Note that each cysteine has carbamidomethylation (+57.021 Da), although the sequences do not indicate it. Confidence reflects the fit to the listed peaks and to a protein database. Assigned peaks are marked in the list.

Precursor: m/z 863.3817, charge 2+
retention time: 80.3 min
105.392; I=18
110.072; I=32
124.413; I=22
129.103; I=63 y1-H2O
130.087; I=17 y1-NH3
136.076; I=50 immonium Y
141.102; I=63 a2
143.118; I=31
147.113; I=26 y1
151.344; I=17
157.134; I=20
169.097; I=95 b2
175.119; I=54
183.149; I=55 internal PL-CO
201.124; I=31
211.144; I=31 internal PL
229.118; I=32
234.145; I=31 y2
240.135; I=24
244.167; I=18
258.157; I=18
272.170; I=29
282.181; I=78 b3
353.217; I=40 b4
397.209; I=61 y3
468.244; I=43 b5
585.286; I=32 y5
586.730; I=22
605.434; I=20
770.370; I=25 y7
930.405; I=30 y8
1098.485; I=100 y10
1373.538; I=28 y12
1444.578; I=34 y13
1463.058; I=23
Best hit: APLADCPACGQSTYSK 99%
Elemental formula: C71H112N20O26S2
Precursor mass error: -0.6 ppm
Protein match: Zinc ribbon domain protein (L490_4970, A0ABR4RFV3)
Organism: Bordetella bronchiseptica
Measured neutral mass: 1724.749 Da
Peptide ends: one end was not made by the enzyme

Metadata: The sample was taken from Bordetella bronchiseptica. Sample conditions: material: cells; medium: Stainer-Scholte medium. Peptides were generated by digestion with trypsin. Source instrument: Q Exactive.